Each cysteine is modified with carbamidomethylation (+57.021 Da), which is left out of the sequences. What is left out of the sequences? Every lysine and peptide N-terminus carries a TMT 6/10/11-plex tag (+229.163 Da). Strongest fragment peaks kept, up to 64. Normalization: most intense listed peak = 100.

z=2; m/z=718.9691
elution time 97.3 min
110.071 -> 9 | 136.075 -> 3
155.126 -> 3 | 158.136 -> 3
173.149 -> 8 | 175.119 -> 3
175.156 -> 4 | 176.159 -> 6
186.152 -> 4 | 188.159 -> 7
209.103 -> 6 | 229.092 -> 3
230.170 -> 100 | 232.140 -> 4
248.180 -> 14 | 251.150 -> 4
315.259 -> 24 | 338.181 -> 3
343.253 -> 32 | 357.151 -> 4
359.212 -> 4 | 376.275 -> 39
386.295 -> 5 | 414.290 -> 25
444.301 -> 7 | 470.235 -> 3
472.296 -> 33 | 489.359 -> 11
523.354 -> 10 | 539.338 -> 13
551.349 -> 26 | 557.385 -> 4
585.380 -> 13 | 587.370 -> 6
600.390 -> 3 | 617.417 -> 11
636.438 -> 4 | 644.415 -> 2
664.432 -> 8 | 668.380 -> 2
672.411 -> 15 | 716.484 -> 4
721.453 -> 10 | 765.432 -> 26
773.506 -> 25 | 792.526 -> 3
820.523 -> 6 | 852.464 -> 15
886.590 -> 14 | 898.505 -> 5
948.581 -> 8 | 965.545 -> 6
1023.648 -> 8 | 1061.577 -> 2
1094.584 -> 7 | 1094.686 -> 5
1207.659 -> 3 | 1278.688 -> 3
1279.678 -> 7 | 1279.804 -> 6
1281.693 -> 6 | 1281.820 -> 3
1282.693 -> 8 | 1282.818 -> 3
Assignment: LAHLGVQIK, probability 99%
Modified residues: only the fixed ones
Formula: C61[13C]8H119N15[15N]2O15
Share of listed intensity explained: 62%
From protein: Dolichyl-diphosphooligosaccharide--protein glycosyltransferase subunit 1 (Rpn1, Q91YQ5)
Taxon: Mus musculus
Observed mass: 1435.924 Da
Order taken from the database: none
Annotation: [(376.28, "y1+"), (489.36, "y2+"), (617.42, "y3+"), (716.48, "y4+"), (773.51, "y5+"), (886.59, "y6+"), (1023.65, "y7+"), (1094.69, "y8+"), (343.25, "b1+"), (414.29, "b2+"), (551.35, "b3+"), (664.43, "b4+"), (721.45, "b5+"), (820.52, "b6+"), (948.58, "b7+"), (600.39, "y3-NH3+"), (539.34, "y8-NH3++"), (315.26, "a1+"), (386.30, "a2+"), (523.35, "a3+"), (636.44, "a4+"), (792.53, "a6+"), (209.10, "internal-AH"), (251.15, "internal-HL"), (110.07, "imm. H"), (230.17, "whole tag")]
Likely co-fragmented peptide: IEISPEYK (2+, m/z 718.92): b2+ 472.30, b3+ 585.38, y3+ 668.38, b4+ 672.41, y4+ 765.43, y5+ 852.46, b6+ 898.51, y6+ 965.55, y7+ 1094.58

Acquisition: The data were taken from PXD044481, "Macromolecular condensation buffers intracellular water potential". Species sampled: Mus musculus. Sample details: material: primary lung fibroblasts; tmt channels: control, hypoosmotic, hyperosmotic, low temperature, high temperature (duplicates) mixed in one run. The protein sample was treated with trypsin for digestion. Measured on Q Exactive (HCD).